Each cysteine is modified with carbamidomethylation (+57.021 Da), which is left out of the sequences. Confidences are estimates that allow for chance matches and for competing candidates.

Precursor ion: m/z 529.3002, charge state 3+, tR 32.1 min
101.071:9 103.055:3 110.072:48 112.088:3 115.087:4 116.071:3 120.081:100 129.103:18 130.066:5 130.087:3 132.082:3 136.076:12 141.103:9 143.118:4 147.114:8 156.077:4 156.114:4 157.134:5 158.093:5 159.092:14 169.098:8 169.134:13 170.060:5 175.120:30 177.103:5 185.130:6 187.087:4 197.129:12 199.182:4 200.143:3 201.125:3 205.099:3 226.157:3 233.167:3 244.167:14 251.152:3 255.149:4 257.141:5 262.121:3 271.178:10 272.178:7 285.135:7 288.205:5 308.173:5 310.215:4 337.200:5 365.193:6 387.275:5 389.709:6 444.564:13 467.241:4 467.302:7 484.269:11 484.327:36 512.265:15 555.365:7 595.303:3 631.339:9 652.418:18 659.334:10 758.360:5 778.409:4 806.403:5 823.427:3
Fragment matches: 175.12: y1 +R, 288.21: y2 +L, 387.28: y3 +V, 484.33: y4 +P, 555.37: y5 +A, 652.42: y6 +P, 205.10: b2 +FG, 262.12: b3 +G, 512.27: b5 +LH, 659.33: b6 +F, 806.40: b7 +F, 158.09: y1-NH3, 271.18: y2-NH3, 467.30: y4-NH3, 187.09: b2-H2O, 177.10: a2, 484.27: a5, 631.34: a6, 778.41: a7, 141.10: int(PA-CO), 169.10: int(PA), 169.13: int(PV-CO), 197.13: int(PV), 251.15: int(LH), 257.14: int(HF-CO), 285.14: int(HF), 308.17: int(GLH), 310.22: int(PVL), 365.19: int(GGLH), 101.07: imm Q, 110.07: imm H, 112.09: imm R-NH3, 120.08: imm F
Match: FGGLHFFQPAPVLR
Est. probability: 99%
Monoisotopic mass: 1584.8565 Da | Precursor error: +14.0 ppm | Share of listed intensity explained: 70% | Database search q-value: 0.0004 | Order not fixed by the main ion series: F1-G2, L4-H5

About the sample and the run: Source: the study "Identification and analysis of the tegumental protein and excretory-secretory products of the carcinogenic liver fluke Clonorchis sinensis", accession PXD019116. The study's record names Rattus norvegicus and Clonorchis sinensis. Sample conditions: time: adult stage. Proteins were proteolysed with trypsin. MS/MS acquired on LTQ Orbitrap Elite.